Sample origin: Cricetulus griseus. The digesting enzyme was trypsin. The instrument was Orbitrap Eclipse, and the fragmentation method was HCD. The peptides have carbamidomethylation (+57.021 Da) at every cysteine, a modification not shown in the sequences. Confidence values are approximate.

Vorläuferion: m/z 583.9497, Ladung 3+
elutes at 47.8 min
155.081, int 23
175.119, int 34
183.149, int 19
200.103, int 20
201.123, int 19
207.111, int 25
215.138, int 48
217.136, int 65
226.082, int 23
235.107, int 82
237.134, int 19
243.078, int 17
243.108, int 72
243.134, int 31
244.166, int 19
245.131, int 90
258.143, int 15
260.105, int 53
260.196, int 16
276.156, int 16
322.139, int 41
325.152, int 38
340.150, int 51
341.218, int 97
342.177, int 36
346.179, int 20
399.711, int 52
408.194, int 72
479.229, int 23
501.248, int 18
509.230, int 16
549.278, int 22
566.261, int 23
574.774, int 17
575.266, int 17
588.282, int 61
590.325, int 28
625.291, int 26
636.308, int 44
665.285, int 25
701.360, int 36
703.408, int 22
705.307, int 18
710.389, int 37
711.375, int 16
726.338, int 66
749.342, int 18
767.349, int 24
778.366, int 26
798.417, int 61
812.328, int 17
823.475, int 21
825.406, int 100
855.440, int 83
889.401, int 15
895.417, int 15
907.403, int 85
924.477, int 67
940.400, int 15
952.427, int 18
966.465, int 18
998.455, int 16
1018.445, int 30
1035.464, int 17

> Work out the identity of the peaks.
y2 at 244.166; y3 at 341.218; y4 at 501.248; y5 at 588.282; y6 at 701.360; y7 at 798.417; y7^2+ at 399.711; y8 at 855.440; b5 at 549.278; b6 at 636.308; b7 at 767.349; b8 at 895.417; b9 at 952.427; y6-18^2+ at 342.177; y9-17 at 966.465; b7-18 at 749.342

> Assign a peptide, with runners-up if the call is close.
* SPHVQSMQGPLSCPPK (0.99)

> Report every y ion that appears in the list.
y2, y3, y4, y5, y6, y7 and y8.